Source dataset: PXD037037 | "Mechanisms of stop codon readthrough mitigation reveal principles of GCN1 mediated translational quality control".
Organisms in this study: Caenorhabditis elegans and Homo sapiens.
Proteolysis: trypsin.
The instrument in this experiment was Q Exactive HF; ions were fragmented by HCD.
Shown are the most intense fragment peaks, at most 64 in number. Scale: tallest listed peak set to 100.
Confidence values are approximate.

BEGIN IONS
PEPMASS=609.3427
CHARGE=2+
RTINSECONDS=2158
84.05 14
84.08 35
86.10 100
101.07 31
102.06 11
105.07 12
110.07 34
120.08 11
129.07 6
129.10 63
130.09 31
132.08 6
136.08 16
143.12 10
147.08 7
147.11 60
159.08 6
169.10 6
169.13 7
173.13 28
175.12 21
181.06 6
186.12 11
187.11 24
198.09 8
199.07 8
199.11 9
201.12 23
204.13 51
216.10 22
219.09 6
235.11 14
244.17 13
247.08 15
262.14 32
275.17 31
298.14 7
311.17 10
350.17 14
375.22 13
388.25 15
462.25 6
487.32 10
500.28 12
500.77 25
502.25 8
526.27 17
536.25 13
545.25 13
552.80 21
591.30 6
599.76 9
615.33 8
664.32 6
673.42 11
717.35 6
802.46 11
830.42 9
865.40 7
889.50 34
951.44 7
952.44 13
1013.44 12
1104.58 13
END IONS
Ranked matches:
1. ISQSEK(+58.01)VIAGK - leaning
Precursor neutral mass: 1216.671 Da
Fragment matches: {"imm. E-H2O": 84.05, "imm. K-NH3": 84.08, "imm. L/I": 86.10, "imm. Q": 101.07, "imm. E": 102.06, "internal-AG": 129.07, "y1-H2O": 129.10, "y1-NH3": 130.09, "y1": 147.11, "a2": 173.13, "y2-H2O": 186.12, "y2-NH3": 187.11, "internal-SQ-H2O": 198.09, "b2": 201.12, "y2": 204.13, "internal-SQ": 216.10, "y5²⁺": 244.17, "y3": 275.17, "b3-H2O": 311.17, "y4": 388.25, "y5": 487.32, "y9-H2O²⁺": 500.28, "y9-NH3²⁺": 500.77, "internal-SEK(+58.01)V": 502.25, "y10²⁺": 552.80, "y6": 673.42, "y7": 802.46, "b7": 830.42, "y8": 889.50, "y10": 1104.58}